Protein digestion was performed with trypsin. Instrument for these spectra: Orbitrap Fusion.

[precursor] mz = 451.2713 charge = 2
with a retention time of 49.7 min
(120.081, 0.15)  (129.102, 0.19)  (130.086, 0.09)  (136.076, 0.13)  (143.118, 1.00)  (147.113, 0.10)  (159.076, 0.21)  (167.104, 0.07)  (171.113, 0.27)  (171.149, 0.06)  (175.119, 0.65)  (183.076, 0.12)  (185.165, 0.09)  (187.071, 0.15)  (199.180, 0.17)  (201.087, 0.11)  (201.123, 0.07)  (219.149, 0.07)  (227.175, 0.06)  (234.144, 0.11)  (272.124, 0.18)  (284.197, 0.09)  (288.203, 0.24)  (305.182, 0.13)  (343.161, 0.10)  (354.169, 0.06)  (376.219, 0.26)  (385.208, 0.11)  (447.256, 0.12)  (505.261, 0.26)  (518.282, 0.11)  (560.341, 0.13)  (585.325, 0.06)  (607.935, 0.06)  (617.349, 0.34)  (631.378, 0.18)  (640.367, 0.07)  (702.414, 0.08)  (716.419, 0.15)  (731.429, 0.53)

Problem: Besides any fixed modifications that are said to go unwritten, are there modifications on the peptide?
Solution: No, nothing to report.

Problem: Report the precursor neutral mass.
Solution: Subtract 1.00728 from the m/z and multiply the result by 2: 900.528 Da.

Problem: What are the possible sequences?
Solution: AVLLEAASK (99%)

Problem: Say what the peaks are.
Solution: y1-H2O at 129.102, y1-NH3 at 130.086, a2 at 143.118, y1 at 147.113, b2 at 171.113, y2 at 234.144, int EAA at 272.124, b3 at 284.197, y3 at 305.182, y4 at 376.219, int LEAA at 385.208, y5 at 505.261, y7 at 731.429

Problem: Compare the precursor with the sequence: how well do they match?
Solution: Theory gives m/z 451.2713; the error is then 0.0 ppm.

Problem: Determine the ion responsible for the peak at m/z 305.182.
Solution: m/z 305.182, ion y3, the last 3 residues (ASK), charge 1+.

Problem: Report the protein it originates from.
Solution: NAD(P)-binding domain-containing protein (CHLRE_06g269050v5, A0A2K3DN68), residues 424 to 432.